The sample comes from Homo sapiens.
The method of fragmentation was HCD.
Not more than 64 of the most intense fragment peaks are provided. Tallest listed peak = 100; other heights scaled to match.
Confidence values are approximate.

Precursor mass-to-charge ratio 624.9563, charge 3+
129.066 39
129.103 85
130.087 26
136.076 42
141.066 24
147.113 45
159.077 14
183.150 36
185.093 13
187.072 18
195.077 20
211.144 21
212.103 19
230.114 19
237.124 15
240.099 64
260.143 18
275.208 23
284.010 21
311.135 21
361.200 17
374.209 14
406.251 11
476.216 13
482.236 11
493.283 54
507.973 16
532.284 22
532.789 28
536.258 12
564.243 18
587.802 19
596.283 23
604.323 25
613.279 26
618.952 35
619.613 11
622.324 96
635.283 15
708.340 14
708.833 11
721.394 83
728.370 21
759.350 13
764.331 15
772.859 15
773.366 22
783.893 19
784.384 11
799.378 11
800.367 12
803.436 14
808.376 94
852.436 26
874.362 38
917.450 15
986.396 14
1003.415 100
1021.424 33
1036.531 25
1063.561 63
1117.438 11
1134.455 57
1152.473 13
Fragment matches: 147.113 y1 +K, 275.208 y2 +K, 406.251 y3 +M, 493.283 y4 +S, 622.324 y5 +E, 721.394 y6 +V, 361.200 y6(2+), 852.436 y7 +M, 708.340 y11(2+), 772.859 y12(2+) +E, 808.376 y13(2+) +A, 1021.424 b8, 1152.473 b9 +M, 129.103 y1-H2O, 130.087 y1-NH3, 482.236 y8-H2O(2+), 799.378 y13-H2O(2+), 240.099 b2-H2O, 311.135 b3-H2O, 596.283 b5-H2O, 759.350 b6-H2O, 1003.415 b8-H2O, 1134.455 b9-H2O, 230.114 a2, 618.952 precursor-H2O(3+), 260.143 internal-MK, 476.216 internal-ESMK, 564.243 internal-ERYD, 136.076 imm(Y), 773.366 y12(2+)+i
Match: EQAERYDEMVESMKK
P(correct): 99%
Could also be: nothing close
Chemical formula: C77H125N21O29S2
Explained intensity: 61%
Source protein: 14-3-3 protein epsilon (YWHAE, P62258)
Location: 15-29
Protein's organism: Homo sapiens
Measured neutral mass: 1871.847 Da
Residues whose order the peaks leave open: E1-Q2, R5-E8